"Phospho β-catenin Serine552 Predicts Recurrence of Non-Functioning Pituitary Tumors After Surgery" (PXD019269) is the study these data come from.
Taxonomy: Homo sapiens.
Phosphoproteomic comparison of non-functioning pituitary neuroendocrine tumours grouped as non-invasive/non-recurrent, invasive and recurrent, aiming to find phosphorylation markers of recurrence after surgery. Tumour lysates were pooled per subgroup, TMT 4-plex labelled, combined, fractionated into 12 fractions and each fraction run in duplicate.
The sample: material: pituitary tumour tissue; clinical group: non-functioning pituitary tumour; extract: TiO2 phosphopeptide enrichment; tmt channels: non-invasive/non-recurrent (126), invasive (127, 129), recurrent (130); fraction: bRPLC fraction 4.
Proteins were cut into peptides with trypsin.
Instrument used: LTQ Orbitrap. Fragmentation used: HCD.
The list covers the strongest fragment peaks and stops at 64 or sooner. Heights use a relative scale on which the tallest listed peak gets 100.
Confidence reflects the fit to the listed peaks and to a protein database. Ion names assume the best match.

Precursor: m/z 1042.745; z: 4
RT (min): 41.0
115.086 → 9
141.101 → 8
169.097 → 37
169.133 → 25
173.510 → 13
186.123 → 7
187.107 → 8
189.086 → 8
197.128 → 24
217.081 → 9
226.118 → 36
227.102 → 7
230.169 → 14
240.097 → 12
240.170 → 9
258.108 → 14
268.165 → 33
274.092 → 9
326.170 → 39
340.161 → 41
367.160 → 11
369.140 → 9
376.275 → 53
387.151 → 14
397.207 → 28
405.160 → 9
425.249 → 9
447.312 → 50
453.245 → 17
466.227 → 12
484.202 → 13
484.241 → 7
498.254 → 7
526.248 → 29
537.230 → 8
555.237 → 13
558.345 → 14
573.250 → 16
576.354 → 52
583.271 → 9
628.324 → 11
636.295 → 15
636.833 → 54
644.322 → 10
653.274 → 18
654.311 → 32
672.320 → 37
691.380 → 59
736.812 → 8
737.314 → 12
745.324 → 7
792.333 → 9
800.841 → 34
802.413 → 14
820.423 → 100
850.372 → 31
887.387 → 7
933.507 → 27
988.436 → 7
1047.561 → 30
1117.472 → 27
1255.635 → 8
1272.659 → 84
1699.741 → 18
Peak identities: 376.275 [y1 +K(tmt)]; 447.312 [y2 +A]; 576.354 [y3 +E]; 691.380 [y4 +D]; 820.423 [y5 +E]; 933.507 [y6 +I]; 1272.659 [y9 +PQN]; 636.833 [y9^2]; 189.086 [b2 +ST]; 405.160 [b4 +SE]; 573.250 [b6 +PA]; 672.320 [b7 +V]; 558.345 [y3-H2O]; 802.413 [y5-H2O]; 1255.635 [y9-NH3]; 628.324 [y9-NH3^2]; 258.108 [b3-H2O]; 387.151 [b4-H2O]; 484.202 [b5-H2O]; 555.237 [b6-H2O]; 654.311 [b7-H2O]; 644.322 [a7]; 141.101 [int(PA-CO)]; 169.097 [int(PA)]; 169.133 [int(VP-CO)]; 197.128 [int(VP)]; 217.081 [int(SE)]; 226.118 [int(PQ)]; 227.102 [int(EP)]; 268.165 [int(PAV)]; 326.170 [int(PVE)]; 340.161 [int(PQN)]; 397.207 [int(EPAV)]; 453.245 [int(PQNI)]; 526.248 [int(PVEAE)]; 583.271 [int(PEEQV)]; 653.274 [int(PPEEAE)]; 230.169 [whole tag]
Sequences that fit:
* STSEPAVPPEEAEPHTEPEEQVPVEAEPQNIEDEAK(tmt) (confidence 90%)
Molecular formula: C175[13C]4H276N43[15N]O70; Theoretical neutral mass: 4166.9494 Da; Intensity explained: 76%; Bonds covered: 11 of 35; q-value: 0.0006; From protein: Aspartyl/asparaginyl beta-hydroxylase (ASPH, Q12797)